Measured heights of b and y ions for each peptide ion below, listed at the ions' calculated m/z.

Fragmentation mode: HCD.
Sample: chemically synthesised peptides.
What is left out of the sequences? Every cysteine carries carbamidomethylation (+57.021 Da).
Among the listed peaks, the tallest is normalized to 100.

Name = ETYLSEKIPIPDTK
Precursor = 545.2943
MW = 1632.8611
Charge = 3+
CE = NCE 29
147.113	6.6 y1
230.624	2.2 y4^2+
231.098	4.6 b2
248.160	37.1 y2
335.692	12.9 y6^2+
363.187	2.3 y3
394.161	1.2 b3
460.240	100.0 y4
564.319	10.0 y10^2+
573.324	5.8 y5
620.861	6.9 y11^2+
670.377	76.3 y6
702.393	11.4 y12^2+
752.917	1.5 y13^2+
783.461	5.6 y7
851.415	2.2 b7
911.556	2.1 y8
964.499	3.9 b8
1127.631	1.6 y10

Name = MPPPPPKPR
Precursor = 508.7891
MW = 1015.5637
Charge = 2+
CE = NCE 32
175.119	8.5 y1
229.101	15.1 b2
297.690	16.5 y5^2+
326.153	16.6 b3
346.216	41.4 y6^2+
394.742	47.8 y7^2+
443.269	48.3 y8^2+
497.319	6.5 y4
594.372	19.6 y5
691.425	33.8 y6
788.478	100.0 y7
885.531	8.0 y8

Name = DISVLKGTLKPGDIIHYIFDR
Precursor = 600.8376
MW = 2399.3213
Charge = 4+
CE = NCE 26
175.119	4.7 y1
229.118	16.2 b2
290.146	0.4 y2
316.150	4.4 b3
357.184	1.0 y5^2+
415.219	2.6 b4
425.714	9.3 y6^2+
437.214	4.3 y3
449.235	15.7 y11^3+
482.256	1.0 y7^2+
491.933	1.4 y12^3+
528.303	1.5 b5
529.628	0.7 y13^3+
538.798	7.1 y8^2+
550.298	7.9 y4
563.330	10.8 b16^3+
582.318	3.3 y15^3+
605.364	0.5 b12^2+
617.684	3.8 b17^3+
624.822	2.2 y10^2+
625.016	7.5 y16^3+
655.379	1.3 b18^3+
662.711	15.5 y17^3+
662.877	4.9 b13^2+
673.349	49.7 y11^2+
695.733	8.9 y18^3+
704.401	0.6 b19^3+
713.362	12.1 y5
713.419	0.6 b7
719.419	4.2 b14^2+
724.744	100.0 y19^3+
737.396	1.9 y12^2+
742.744	3.5 b20^3+
775.961	4.1 b15^2+
793.938	0.4 y13^2+
814.467	1.9 b8
844.491	4.1 b16^2+
850.421	5.4 y6
872.973	4.4 y15^2+
926.022	0.5 b17^2+
927.551	4.2 b9
937.020	0.9 y16^2+
963.505	0.9 y7
993.562	0.3 y17^2+
1055.646	3.0 b10
1076.589	0.4 y8
1345.690	0.4 y11

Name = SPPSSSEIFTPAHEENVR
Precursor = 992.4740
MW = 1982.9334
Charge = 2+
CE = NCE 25
185.092	26.7 b2
672.284	10.6 b7
785.368	47.9 b8
900.432	46.7 y16^2+
932.436	27.7 b9
948.958	74.2 y17^2+
951.464	100.0 y8
1033.484	25.6 b10
1052.512	52.4 y9
1199.580	54.9 y10
1312.664	31.7 y11
1528.739	8.9 y13
1799.856	29.6 y16

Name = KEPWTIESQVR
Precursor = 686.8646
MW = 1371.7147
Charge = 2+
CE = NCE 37
175.119	17.4 y1
258.145	8.1 b2
274.187	3.9 y2
355.198	1.5 b3
402.246	3.1 y3
489.278	29.6 y4
509.769	0.9 y8^2+
541.277	1.9 b4
558.296	8.9 y9^2+
618.321	33.5 y5
731.405	37.2 y6
832.452	100.0 y7
1018.532	38.9 y8
1115.584	71.0 y9
1244.627	9.2 y10

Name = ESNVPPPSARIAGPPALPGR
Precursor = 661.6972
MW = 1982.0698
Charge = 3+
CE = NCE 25
175.119	0.1 y1
217.082	1.0 b2
329.193	0.2 y3
331.125	11.2 b3
354.214	0.6 y7^2+
382.724	0.1 y8^2+
430.193	9.0 b4
527.246	0.7 b5
552.835	0.1 y11^2+
610.367	0.3 y6
624.299	0.1 b6
631.870	0.2 y13^2+
638.836	0.1 b13^2+
680.396	1.9 y14^2+
707.420	0.2 y7
728.923	8.3 y15^2+
764.441	0.5 y8
771.407	0.1 b16^2+
777.449	100.0 y16^2+
826.983	2.2 y17^2+
835.478	0.1 y9
884.005	1.0 y18^2+
1219.643	0.1 b12
1276.664	0.1 b13

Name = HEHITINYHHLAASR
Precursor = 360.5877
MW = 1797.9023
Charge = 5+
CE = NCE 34
175.119	100.0 y1
202.587	10.8 b3^2+
259.130	6.1 b4^2+
262.151	45.0 y2
267.109	30.4 b2
309.653	31.5 b5^2+
327.688	10.2 y6^2+
333.188	72.7 y3
396.217	10.0 y7^2+
404.168	33.6 b3
404.225	54.3 y4
423.217	15.5 b7^2+
477.749	1.3 y8^2+
517.252	7.4 b4
534.770	1.9 y9^2+
573.278	2.3 b9^2+
618.299	12.6 b5
654.368	29.7 y6
731.383	2.2 b6
791.427	5.1 y7
845.426	15.0 b7
1008.490	17.7 b8

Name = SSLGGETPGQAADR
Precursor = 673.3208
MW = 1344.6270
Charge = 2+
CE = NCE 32
175.071	6.7 b2
175.119	21.1 y1
408.204	6.8 y8^2+
432.220	11.0 y4
617.300	7.5 y6
714.353	100.0 y7
815.401	39.5 y8
944.443	15.3 y9
1001.465	33.2 y10
1058.486	71.7 y11

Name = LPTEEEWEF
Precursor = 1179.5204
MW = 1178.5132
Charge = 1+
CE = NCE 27
211.144	4.5 b2
312.192	8.0 b3
441.234	18.6 b4
481.208	5.2 y3
570.277	41.7 b5
699.320	100.0 b6
885.399	54.1 b7
1014.441	77.4 b8
1066.436	19.3 y8

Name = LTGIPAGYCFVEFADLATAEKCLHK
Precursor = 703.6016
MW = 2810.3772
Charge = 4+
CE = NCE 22
147.113	0.7 y1
215.139	8.2 b2
272.160	8.1 b3
385.245	33.3 b4
482.297	0.8 b5
493.758	1.6 y8^2+
501.926	2.6 y13^3+
529.277	0.9 y9^2+
544.940	1.9 y14^3+
553.334	2.6 b6
557.286	1.3 y4
577.963	6.5 y15^3+
585.819	2.1 y10^2+
610.356	7.3 b7
626.985	5.3 y16^3+
643.332	10.5 y11^2+
678.851	20.0 y12^2+
680.329	10.8 y17^3+
734.683	3.1 y18^3+
752.385	45.7 y13^2+
753.691	1.6 y19^3+
773.419	8.5 b8
777.370	1.6 y20^3+
809.721	100.0 y21^3+
816.906	92.5 y14^2+
847.415	1.4 y22^3+
866.440	34.0 y15^2+
933.450	13.5 b9
939.975	32.3 y16^2+
986.509	1.2 y8
1019.990	8.4 y17^2+
1057.546	0.7 y9
1080.518	16.8 b10
1130.032	1.1 y19^2+
1179.587	3.7 b11
1214.077	0.8 y21^2+
1308.629	2.7 b12

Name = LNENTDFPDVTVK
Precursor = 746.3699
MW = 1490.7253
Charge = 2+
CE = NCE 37
147.113	36.9 y1
228.134	69.6 b2
246.181	21.3 y2
329.692	3.6 y6^2+
347.229	54.9 y3
357.177	15.8 b3
403.226	1.2 y7^2+
446.297	43.7 y4
471.220	1.7 b4
561.324	8.7 y5
658.377	100.0 y6
805.445	38.9 y7
834.363	0.5 b7
920.472	14.2 y8
1021.520	11.6 y9
1135.563	7.9 y10
1246.559	1.8 b11
1264.606	4.2 y11
1378.649	0.5 y12

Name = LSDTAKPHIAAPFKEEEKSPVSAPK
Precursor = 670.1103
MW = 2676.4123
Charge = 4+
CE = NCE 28
147.113	7.9 y1
201.123	36.5 b2
244.166	33.6 y2
315.203	5.3 y3
316.150	6.6 b3
343.198	3.1 y7^2+
402.235	4.1 y4
417.198	4.1 b4
425.725	18.0 b8^2+
471.766	4.8 y9^2+
482.267	14.4 b9^2+
517.785	18.4 b10^2+
524.947	9.2 y14^3+
536.288	4.5 y10^2+
536.291	4.5 b15^3+
553.304	20.9 b11^2+
579.305	6.4 b16^3+
598.356	7.9 y6
600.809	4.1 y11^2+
610.000	12.5 y17^3+
622.320	4.2 b17^3+
664.856	4.3 y12^2+
685.388	17.5 y7
688.037	13.0 y19^3+
694.029	7.2 b19^3+
730.735	7.6 y20^3+
754.414	43.8 y21^3+
786.917	37.8 y14^2+
788.097	29.1 y22^3+
812.092	4.8 b23^3+
822.436	22.0 y15^2+
826.439	97.7 y23^3+
844.443	5.0 b24^3+
850.442	25.7 b8
855.450	100.0 y24^3+
857.954	50.9 y16^2+
868.454	9.5 b16^2+
914.496	12.9 y17^2+
1031.552	17.7 y19^2+